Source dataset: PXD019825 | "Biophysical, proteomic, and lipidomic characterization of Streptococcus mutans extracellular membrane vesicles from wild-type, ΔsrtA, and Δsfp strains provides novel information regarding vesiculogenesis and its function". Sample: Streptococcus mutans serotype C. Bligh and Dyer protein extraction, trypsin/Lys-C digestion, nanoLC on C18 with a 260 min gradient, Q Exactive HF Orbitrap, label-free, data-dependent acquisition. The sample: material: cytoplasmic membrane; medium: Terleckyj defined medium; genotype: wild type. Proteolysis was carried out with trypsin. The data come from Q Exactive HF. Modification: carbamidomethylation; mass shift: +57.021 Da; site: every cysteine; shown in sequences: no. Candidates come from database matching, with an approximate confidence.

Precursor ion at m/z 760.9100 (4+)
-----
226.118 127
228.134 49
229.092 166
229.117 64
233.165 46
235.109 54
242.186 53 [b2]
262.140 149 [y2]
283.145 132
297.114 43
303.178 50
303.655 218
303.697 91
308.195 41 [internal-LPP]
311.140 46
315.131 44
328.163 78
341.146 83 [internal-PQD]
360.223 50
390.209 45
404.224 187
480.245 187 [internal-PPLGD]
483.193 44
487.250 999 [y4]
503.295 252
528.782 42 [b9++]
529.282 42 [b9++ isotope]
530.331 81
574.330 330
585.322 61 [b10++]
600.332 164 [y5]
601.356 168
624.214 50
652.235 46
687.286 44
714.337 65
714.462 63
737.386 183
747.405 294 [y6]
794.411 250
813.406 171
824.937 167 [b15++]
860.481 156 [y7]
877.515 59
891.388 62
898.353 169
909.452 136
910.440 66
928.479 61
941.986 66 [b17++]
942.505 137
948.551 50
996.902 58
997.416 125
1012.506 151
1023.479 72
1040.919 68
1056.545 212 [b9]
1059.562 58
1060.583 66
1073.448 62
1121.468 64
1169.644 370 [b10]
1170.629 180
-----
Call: LKAKEEEIDLPPLGDYAVAQLFLPQDK - 90%
Modifications: none | Molecular formula: C140H222N32O43 | Monoisotopic mass: 3039.6169 Da | Mass error: -2.0 ppm | Explained intensity: 39% | Bonds covered: 10 of 26 | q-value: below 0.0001 | Observed mass: 3039.611 Da
Probable co-eluting peptide: NNVASVTFADNEAAYLAGIAAAK, 3+, precursor 761.06. Ions: 229.092: b2 | 328.163: b3 | 360.223: y4 | 530.331: y6 | 877.515: y9 | 948.551: y10